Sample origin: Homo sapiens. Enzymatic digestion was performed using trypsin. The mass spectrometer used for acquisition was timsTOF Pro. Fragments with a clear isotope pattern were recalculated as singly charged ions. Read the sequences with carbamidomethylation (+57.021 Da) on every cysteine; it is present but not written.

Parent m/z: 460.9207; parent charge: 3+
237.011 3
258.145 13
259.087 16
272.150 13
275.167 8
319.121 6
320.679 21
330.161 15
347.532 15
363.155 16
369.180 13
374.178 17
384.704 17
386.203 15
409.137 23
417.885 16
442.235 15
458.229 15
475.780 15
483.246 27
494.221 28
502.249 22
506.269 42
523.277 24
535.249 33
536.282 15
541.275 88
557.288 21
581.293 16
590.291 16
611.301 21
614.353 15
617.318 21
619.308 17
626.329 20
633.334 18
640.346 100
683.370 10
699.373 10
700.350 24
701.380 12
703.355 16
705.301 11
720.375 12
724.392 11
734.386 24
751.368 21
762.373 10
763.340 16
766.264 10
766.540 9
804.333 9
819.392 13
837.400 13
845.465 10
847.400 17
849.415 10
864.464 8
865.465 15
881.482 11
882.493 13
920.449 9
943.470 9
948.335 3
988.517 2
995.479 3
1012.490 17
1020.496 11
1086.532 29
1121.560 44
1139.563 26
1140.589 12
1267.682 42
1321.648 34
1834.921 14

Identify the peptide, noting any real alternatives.
LKEELQVHEQK
ID confidence: 99%

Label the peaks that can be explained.
y2-NH3+ = 258.145; y2+ = 275.167; y5++ = 320.679; y6++ = 384.704; y3-H2O+ = 386.203; b4-NH3+ = 483.246; y4+ = 541.275; y5+ = 640.346; b6-NH3+ = 724.392; y6-NH3+ = 751.368; y7-NH3+ = 864.464; y7+ = 881.482; y9-H2O+ = 1121.560; y9+ = 1139.563; y10+ = 1267.682

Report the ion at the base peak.
m/z 640.346 is assigned as y5+, that is, the last 5 residues (VHEQK), charge 1+.

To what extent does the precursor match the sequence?
Expected m/z 460.9209; deviation -0.4 ppm.

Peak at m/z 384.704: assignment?
For m/z 384.704, the assignment is y6++: the last 6 residues (QVHEQK), charge 2+.